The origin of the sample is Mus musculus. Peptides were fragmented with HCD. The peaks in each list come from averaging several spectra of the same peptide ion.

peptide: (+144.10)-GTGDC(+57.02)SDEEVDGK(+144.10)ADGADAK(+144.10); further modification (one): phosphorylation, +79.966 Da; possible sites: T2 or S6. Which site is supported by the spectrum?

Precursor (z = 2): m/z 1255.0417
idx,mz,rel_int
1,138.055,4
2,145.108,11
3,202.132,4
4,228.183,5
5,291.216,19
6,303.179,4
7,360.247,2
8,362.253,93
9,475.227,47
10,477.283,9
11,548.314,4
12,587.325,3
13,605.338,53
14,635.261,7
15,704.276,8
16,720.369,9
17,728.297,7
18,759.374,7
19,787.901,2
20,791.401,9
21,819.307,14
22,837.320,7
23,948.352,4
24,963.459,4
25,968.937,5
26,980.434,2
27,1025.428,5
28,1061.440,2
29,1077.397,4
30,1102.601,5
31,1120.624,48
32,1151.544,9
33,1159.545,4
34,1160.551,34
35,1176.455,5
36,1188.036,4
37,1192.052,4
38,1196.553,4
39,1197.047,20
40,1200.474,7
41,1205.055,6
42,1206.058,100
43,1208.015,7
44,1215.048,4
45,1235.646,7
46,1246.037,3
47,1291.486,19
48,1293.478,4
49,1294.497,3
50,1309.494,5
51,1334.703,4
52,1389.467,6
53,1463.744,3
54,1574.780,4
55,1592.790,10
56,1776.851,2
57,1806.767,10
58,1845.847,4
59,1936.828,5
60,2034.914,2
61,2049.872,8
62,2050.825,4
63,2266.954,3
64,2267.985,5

Site = S6; peptide = (+144.10)-GTGDC(+57.02)S(+79.97)DEEVDGK(+144.10)ADGADAK(+144.10). Agreement with b2 at 303.179, b4 at 475.227 and b5 at 635.261 is found for S6 but not for T2.

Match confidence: 99%
Annotated peaks: 145.11 is whole tag, 202.13 is b1, 291.22 is y1, 303.18 is b2, 362.25 is y2, 475.23 is b4, 477.28 is y3, 548.31 is y4, 587.33 is y5-H2O, 605.34 is y5, 635.26 is b5, 704.28 is b6-H3PO4, 720.37 is y6, 787.90 is y13-H2O^2, 791.40 is y7, 819.31 is b7-H3PO4, 948.35 is b8-H3PO4, 968.94 is y16-H3PO4^2, 1025.43 is b18-H3PO4^2, 1077.40 is b9-H3PO4, 1102.60 is y9-H2O, 1120.62 is y9, 1176.46 is b10-H3PO4, 1206.06 is parent-H3PO4^2, 1235.65 is y10, 1246.04 is parent-H2O^2, 1291.49 is b11-H3PO4, 1334.70 is y11, 1389.47 is b11, 1463.74 is y12, 1574.78 is y13-H2O, 1592.79 is y13, 1776.85 is y15-H3PO4, 1806.77 is b15-H3PO4, 2049.87 is b18-H3PO4